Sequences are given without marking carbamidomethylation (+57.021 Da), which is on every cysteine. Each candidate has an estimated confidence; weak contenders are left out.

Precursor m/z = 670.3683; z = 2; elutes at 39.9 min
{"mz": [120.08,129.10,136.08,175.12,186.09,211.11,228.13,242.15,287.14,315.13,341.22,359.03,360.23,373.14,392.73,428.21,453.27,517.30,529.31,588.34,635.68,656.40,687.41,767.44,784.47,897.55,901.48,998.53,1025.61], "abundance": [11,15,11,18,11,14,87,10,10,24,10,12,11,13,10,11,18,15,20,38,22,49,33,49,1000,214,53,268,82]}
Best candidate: GAGEQLPVAALTGR (very high, 99%)
Modified residues: none; Molecular formula: C57H98N18O19; Calculated mass: 1338.7256 Da; Error: -2.6 ppm; Share of listed intensity explained: 71%; Backbone bonds with an ion: 8 of 13; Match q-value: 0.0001; Protein match: CCR4-NOT transcription complex subunit 1 (CHLRE_14g632950v5, A0A2K3CYY3); Neutral mass: 1338.722 Da
Fragment assignments: y_1 (175.12) | b_3 (186.09) | int(QL) (242.15) | a_4 (287.14) | b_4 (315.13) | y_8++ (392.73) | int(GEQL) (428.21) | y_5 (517.30) | y_6 (588.34) | y_7 (687.41) | y_8-NH3 (767.44) | y_8 (784.47) | y_9 (897.55) | y_10 (1025.61)

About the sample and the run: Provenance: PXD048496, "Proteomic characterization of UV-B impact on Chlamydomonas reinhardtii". Taxon: Chlamydomonas reinhardtii. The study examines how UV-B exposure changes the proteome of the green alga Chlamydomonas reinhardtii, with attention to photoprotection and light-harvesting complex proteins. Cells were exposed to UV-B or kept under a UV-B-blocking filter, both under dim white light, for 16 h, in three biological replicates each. Cells disrupted with glass beads; membrane-enriched pellet solubilized in SDS/Laemmli, stacked in NuPAGE gel, in-gel trypsin digestion; nanoLC-MS/MS on a C18 column with 120-min gradient, Q Exactive HF, label-free. The digesting enzyme was trypsin. MS/MS acquired on Q Exactive HF.